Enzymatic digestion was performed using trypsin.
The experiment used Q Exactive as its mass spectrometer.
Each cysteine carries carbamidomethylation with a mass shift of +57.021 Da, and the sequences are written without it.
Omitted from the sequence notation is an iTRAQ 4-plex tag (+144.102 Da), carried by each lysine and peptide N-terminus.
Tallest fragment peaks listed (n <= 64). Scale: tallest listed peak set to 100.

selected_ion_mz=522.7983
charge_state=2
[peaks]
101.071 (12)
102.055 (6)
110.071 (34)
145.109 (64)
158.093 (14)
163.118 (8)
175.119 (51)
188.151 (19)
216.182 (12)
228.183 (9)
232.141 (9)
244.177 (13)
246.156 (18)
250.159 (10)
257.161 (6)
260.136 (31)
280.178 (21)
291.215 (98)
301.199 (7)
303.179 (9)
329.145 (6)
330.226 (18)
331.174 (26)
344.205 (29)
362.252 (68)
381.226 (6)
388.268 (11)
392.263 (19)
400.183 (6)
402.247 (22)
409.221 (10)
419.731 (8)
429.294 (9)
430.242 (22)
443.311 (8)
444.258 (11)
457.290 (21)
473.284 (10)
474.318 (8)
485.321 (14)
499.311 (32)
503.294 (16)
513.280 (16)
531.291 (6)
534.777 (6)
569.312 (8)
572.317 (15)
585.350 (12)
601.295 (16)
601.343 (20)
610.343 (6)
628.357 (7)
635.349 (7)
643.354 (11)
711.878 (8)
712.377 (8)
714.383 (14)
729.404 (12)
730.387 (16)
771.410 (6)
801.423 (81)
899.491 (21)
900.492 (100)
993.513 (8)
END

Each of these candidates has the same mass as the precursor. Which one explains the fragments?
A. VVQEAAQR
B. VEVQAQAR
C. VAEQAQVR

(C)
b and y ions matched to peaks: 4 for A, 4 for B and 11 for C.

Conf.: firm, 99%
Interpreted peaks:
- 101.07: immonium Q
- 102.06: immonium E
- 145.11: cleaved tag
- 158.09: y1-NH3
- 175.12: y1
- 216.18: a1
- 244.18: b1
- 257.16: y2-NH3
- 329.15: internal AEQ
- 400.18: internal AEQA
- 402.25: y3
- 444.26: b3
- 473.28: y4
- 572.32: b4
- 601.34: y5
- 643.35: b5
- 712.38: y6-H2O
- 730.39: y6
- 771.41: b6
- 801.42: y7